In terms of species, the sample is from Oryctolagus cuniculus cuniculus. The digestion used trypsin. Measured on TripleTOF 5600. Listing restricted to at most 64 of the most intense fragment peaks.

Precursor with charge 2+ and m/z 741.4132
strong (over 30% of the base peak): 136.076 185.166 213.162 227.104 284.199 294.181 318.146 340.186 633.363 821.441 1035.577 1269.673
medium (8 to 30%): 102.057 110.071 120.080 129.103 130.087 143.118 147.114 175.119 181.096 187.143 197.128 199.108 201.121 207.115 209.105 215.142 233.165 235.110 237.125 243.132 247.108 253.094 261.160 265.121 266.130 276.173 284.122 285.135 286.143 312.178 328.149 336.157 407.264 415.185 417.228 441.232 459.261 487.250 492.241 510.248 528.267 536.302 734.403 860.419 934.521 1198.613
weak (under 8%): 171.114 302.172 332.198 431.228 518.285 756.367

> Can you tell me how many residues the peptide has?
Residue count: 13.

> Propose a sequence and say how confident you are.
IVAYTLSTPELFK (0.99)

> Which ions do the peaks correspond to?
m/z 120.080: imm. F
m/z 129.103: y1-H2O
m/z 130.087: y1-NH3
m/z 136.076: imm. Y
m/z 143.118: int VA-CO
m/z 147.114: y1
m/z 171.114: int VA
m/z 181.096: int TP-H2O
m/z 185.166: a2
m/z 199.108: int TP
m/z 213.162: b2
m/z 227.104: int PE
m/z 233.165: int LF-CO
m/z 235.110: int AY
m/z 237.125: int YT-CO
m/z 243.132: int EL
m/z 247.108: int YT-H2O
m/z 261.160: int LF
m/z 265.121: int YT
m/z 276.173: y2-H2O
m/z 284.199: b3
m/z 294.181: y2
m/z 302.172: int TLS
m/z 318.146: int AYT-H2O
m/z 328.149: int TPE
m/z 336.157: int AYT
m/z 340.186: int PEL
m/z 407.264: y3
m/z 415.185: int STPE
m/z 441.232: int TPEL
m/z 459.261: y8-NH3++
m/z 518.285: y9++
m/z 536.302: y4
m/z 633.363: y5
m/z 734.403: y6
m/z 821.441: y7
m/z 934.521: y8
m/z 1035.577: y9
m/z 1198.613: y10
m/z 1269.673: y11

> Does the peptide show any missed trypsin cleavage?
Count: 0.